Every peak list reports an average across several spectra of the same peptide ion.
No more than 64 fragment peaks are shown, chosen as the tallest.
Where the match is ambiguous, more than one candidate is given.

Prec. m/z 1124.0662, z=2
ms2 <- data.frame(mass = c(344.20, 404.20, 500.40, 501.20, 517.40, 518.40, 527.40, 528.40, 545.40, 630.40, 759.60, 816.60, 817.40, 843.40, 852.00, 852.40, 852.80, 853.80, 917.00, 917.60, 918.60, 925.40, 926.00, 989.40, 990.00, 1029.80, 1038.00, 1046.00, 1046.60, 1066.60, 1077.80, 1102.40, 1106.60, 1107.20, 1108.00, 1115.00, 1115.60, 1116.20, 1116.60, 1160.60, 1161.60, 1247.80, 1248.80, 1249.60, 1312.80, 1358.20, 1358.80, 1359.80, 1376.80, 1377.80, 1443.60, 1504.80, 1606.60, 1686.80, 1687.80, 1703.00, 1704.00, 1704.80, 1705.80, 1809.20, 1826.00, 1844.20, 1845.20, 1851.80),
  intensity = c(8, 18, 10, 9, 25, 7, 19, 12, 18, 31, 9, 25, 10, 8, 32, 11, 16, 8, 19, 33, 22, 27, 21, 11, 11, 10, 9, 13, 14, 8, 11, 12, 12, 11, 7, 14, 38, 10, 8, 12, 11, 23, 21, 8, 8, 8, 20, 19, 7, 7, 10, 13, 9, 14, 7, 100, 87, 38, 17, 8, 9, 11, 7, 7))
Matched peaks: 404.20 y3, 517.40 y4, 630.40 y5, 759.60 y6, 816.60 y7, 917.60 y8, 1046.60 y9, 1160.60 y10, 1247.80 y11, 1504.80 y13, 1703.00 y15, 852.00 y15²⁺, 545.40 b6, 1844.20 b18, 500.40 y4-NH3, 1358.80 y12-NH3, 527.40 b6-H2O, 1312.80 b13-H2O, 1826.00 b18-H2O, 1115.00 p-H2O²⁺, 518.40 y4 13C, 817.40 y7 13C, 918.60 y8 13C, 1248.80 y11 13C, 1359.80 y12-NH3 13C, 1704.00 y15 13C, 1845.20 b18 13C
Matches:
#1 VGIGAFPTEQSNETGELLQTR, 0.99
Modifications: none; Calculated monoisotopic mass: 2246.1179 Da; From protein: Adenylosuccinate synthetase isozyme 2 (adss2, Q568F6); Location: 303-323

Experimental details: Organism of origin: Danio rerio. Method used for fragmentation: CID. Low-resolution MS/MS; allow 0.5 m/z on fragment masses.